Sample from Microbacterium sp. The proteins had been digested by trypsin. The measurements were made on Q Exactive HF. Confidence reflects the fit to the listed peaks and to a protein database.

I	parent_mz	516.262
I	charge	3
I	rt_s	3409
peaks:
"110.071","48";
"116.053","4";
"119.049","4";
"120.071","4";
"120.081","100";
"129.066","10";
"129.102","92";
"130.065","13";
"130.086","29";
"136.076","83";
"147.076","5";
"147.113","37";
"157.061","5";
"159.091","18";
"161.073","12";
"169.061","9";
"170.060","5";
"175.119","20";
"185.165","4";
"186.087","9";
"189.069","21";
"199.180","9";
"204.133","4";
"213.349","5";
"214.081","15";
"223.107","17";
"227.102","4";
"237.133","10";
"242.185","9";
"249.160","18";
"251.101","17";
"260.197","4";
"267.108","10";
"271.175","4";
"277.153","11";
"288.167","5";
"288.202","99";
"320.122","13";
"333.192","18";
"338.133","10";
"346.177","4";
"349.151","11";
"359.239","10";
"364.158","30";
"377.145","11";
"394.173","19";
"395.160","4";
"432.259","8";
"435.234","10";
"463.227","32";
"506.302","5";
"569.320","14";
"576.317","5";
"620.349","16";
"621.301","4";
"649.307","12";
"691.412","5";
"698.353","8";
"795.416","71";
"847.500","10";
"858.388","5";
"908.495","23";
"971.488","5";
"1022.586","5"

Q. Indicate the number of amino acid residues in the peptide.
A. Residue count: 13.

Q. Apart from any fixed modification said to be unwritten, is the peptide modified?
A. Nope.

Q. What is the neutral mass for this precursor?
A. Multiplying (m/z − 1.00728) by 3 gives a neutral mass of 1545.764 Da.

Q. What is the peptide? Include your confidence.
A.
  MGSSYILPEHVWK 0.99

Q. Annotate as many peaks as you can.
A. 147.11 y(1), 333.19 y(2), 432.26 y(3), 569.32 y(4), 698.35 y(5), 795.42 y(6), 908.50 y(7), 189.07 b(2), 129.10 y(1)-H2O, 130.09 y(1)-NH3, 161.07 a(2), 320.12 internal SSY-H2O, 338.13 internal SSY, 364.16 internal PEH, 463.23 internal PEHV, 649.31 internal PEHVW, 110.07 H immonium, 136.08 Y immonium, 159.09 W immonium

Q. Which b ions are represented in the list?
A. b2.

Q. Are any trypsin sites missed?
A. None present.

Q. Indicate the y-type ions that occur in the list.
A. y1, y2, y3, y4, y5, y6 and y7.